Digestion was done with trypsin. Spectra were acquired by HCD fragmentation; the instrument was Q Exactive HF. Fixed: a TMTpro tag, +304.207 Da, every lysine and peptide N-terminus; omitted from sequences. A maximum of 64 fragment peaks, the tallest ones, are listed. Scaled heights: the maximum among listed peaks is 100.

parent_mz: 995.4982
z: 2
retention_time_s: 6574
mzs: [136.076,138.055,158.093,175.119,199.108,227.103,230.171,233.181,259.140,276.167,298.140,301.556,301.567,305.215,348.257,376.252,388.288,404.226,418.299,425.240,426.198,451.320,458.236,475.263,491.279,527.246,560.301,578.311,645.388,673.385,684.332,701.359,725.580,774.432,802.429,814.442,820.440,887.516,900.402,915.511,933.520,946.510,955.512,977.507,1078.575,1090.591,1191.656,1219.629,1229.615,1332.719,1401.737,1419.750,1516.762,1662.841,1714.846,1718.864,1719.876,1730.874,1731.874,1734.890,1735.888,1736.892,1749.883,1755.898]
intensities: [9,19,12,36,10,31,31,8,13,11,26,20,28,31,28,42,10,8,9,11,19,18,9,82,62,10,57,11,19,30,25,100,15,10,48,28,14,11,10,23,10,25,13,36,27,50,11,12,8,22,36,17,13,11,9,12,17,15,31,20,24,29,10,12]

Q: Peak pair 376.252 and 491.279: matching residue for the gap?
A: The residue mass of aspartate (D) is 115.027, which matches the gap of 115.027.

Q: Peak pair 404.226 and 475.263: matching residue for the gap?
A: The gap amounts to 71.037; the matching residue is alanine (A) at residue mass 71.037.

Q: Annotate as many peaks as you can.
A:
imm Y	136.076
y1-NH3	158.093
y1	175.119
internal-PE-CO	199.108
internal-PE	227.103
y2-NH3	259.140
y2	276.167
internal-PEA	298.140
whole tag	305.215
a1	348.257
b1	376.252
y3	404.226
internal-PEAQ	426.198
y4-NH3	458.236
y4	475.263
b2	491.279
internal-PEAQT	527.246
b3-H3PO4	560.301
b4-H3PO4	673.385
y6-NH3	684.332
y6	701.359
b5-H3PO4	802.429
y7	814.442
b5	900.402
b6-H3PO4	915.511
parent-H3PO4++	946.510
y8	977.507
b7-H3PO4	1078.575
y9	1090.591
b8-H3PO4	1191.656
y10	1219.629
y11	1332.719
y12-H3PO4	1401.737
y13-H3PO4	1516.762

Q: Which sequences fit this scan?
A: ADS[Phospho]IEIYIPEAQTR [very high]